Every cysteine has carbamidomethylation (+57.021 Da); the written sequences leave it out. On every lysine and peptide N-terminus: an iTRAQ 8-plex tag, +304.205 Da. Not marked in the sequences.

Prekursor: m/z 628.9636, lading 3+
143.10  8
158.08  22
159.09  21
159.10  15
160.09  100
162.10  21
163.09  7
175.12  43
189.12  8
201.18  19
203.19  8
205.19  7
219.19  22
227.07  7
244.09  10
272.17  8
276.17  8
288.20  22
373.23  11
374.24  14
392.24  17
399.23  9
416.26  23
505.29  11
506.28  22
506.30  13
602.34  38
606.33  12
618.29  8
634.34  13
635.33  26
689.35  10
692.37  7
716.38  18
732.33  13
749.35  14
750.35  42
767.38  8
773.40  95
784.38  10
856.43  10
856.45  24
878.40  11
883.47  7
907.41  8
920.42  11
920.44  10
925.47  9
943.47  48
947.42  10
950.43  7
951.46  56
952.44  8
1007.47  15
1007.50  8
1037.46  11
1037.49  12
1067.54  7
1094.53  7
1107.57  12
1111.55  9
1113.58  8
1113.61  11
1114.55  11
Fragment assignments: {"175.12": "y(1)+", "288.20": "y(2)+", "416.26": "y(3)+", "602.34": "y(4)+", "716.38": "y(5)+", "773.40": "y(6)+", "920.44": "y(7)+", "1007.47": "y(8)+", "392.24": "b(1)+", "506.28": "b(2)+", "635.33": "b(3)+", "750.35": "b(4)+", "878.40": "b(5)+", "399.23": "y(3)-NH3+", "943.47": "y(8)-CH4SO+", "618.29": "b(3)-NH3+", "732.33": "b(4)-H2O+", "947.42": "b(6)-H2O+", "159.09": "immonium W"}
ID: SNEDQSM[Oxidation]GNWQIR (confidence 0.99)
Precursor error: -2.6 ppm
Matched intensity: 44%
Cleavages seen: 12 of 12
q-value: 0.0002
Organism: Mus musculus
Order not fixed by the main ion series: none

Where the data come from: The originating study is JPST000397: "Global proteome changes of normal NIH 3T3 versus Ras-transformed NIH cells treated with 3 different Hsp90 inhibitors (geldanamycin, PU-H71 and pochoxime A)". Sample origin: Mus musculus. Digestion protease: trypsin. The spectra were recorded on TripleTOF 5600.